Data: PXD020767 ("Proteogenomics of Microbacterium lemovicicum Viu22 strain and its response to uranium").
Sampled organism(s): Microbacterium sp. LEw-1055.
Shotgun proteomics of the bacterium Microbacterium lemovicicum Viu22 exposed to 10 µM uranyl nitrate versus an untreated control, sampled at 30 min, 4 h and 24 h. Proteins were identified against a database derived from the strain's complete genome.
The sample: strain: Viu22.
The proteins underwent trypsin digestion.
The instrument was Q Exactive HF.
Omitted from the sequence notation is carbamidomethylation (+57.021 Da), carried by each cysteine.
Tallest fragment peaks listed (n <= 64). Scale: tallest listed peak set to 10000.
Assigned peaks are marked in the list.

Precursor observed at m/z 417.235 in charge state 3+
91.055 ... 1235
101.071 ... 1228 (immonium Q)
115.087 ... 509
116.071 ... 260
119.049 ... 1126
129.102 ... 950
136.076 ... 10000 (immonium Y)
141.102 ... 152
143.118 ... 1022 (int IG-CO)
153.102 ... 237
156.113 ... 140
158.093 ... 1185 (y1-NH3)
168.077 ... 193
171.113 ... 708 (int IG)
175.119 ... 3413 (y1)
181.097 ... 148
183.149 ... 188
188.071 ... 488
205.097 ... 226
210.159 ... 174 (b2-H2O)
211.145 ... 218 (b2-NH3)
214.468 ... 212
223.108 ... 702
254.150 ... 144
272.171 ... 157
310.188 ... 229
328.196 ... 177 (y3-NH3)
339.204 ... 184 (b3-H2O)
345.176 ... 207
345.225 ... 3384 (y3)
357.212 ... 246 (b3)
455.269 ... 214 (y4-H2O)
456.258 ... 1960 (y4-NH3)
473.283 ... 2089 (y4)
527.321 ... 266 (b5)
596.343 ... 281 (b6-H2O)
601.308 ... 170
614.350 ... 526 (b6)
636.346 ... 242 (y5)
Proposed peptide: KVEIGSYQGIR
Estimated probability: 0.99
Calculated mass: 1248.6826 Da | Share of listed intensity explained: 78% | Bonds covered: 6 of 10 | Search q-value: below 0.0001